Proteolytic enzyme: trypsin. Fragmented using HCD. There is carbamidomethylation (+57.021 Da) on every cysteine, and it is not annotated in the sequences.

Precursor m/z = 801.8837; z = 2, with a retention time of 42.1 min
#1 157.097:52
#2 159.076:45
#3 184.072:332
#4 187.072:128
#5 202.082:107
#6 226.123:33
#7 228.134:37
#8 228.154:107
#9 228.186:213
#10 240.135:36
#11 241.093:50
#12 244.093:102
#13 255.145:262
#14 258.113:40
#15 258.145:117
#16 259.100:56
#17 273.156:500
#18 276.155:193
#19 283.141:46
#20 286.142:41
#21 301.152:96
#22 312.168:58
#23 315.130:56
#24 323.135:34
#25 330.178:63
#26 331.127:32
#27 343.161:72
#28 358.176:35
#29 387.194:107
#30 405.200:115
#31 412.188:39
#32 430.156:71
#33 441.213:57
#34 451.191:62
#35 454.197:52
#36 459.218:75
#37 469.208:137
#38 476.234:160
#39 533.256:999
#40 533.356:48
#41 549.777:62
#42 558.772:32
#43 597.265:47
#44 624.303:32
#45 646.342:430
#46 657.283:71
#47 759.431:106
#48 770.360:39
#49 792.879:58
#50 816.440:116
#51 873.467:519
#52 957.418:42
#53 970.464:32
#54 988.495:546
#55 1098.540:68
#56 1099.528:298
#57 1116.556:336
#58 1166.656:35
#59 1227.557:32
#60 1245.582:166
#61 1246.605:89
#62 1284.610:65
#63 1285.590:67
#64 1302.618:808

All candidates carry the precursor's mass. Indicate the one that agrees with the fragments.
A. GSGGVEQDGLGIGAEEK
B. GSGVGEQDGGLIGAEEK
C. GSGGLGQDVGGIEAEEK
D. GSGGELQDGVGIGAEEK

Final answer: B, GSGVGEQDGGLIGAEEK. Looking at matched b and y ions, we get 15 for A, 17 for B, 5 for C and 8 for D.

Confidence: 99%
What each peak is: 276.155 y2, 405.200 y3, 476.234 y4, 533.256 y5, 646.342 y6, 759.431 y7, 816.440 y8, 873.467 y9, 988.495 y10, 1116.556 y11, 558.772 y11++, 1245.582 y12, 1302.618 y13, 202.082 b3, 301.152 b4, 358.176 b5, 957.418 b11, 258.145 y2-H2O, 387.194 y3-H2O, 1098.540 y11-H2O, 1099.528 y11-NH3, 549.777 y11-H2O++, 1284.610 y13-H2O, 1285.590 y13-NH3, 184.072 b3-H2O, 283.141 b4-H2O, 469.208 b6-H2O, 597.265 b7-H2O, 273.156 a4, 330.178 a5, 792.879 prec-H2O++, 157.097 int(GV), 159.076 int(GE-CO), 187.072 int(GE), 228.134 int(GGL), 244.093 int(QD), 286.142 int(VGE), 315.130 int(GEQ), 343.161 int(GVGE), 430.156 int(GEQD)